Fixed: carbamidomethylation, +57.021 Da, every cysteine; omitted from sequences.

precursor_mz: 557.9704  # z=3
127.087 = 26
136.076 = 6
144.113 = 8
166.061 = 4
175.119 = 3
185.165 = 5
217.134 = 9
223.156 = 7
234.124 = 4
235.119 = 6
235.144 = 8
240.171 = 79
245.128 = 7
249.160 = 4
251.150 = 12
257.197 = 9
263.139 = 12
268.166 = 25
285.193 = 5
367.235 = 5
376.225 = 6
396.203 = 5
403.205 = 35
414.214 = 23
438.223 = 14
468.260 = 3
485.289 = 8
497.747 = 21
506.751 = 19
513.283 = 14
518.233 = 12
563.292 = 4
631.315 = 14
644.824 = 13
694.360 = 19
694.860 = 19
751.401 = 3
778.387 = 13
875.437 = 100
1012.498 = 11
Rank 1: (+43.01)-KLVYIHPFIDGNGR (99%)
Theoretical neutral mass: 1670.8893 Da
Precursor error: +0.1 ppm
Bonds covered: 10 of 13
From protein: Protein adenylyltransferase FICD (FICD, Q9BVA6)
Location: 358-371
Organism: Homo sapiens
Neutral mass: 1670.889 Da
Residues the ladder does not order: K1-L2, G11-G13
Marked peaks:
immonium Y: 136.076
a1: 144.113
y1: 175.119
internal-PF-CO: 217.134
internal-IH-CO: 223.156
internal-HP: 235.119
internal-VY-CO: 235.144
internal-PF: 245.128
internal-IH: 251.150
a2: 257.197
internal-VY: 263.139
b2-NH3: 268.166
b2: 285.193
b3-NH3: 367.235
internal-LVY: 376.225
y4: 403.205
internal-YIH: 414.214
y8^2: 438.223
y9-H2O^2: 497.747
y9^2: 506.751
internal-VYIH: 513.283
y5: 518.233
y10^2: 563.292
y6: 631.315
y11^2: 644.824
y12^2: 694.360
y12^2 M+1: 694.860
y7: 778.387
y8: 875.437
y9: 1012.498

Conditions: Organism of origin: Homo sapiens. The study profiles proteins AMPylated by the human Fic enzyme HYPE in mammalian cell lysate using chemoproteomic ATP analogue probes and quantitative mass spectrometry. Runs compare lysates treated with different enzyme forms, probe against natural ATP, and titration series of ATP competitor and dilution. Experimental condition: method: LC-MS/MS Q Exactive. Fragmentation technique: HCD.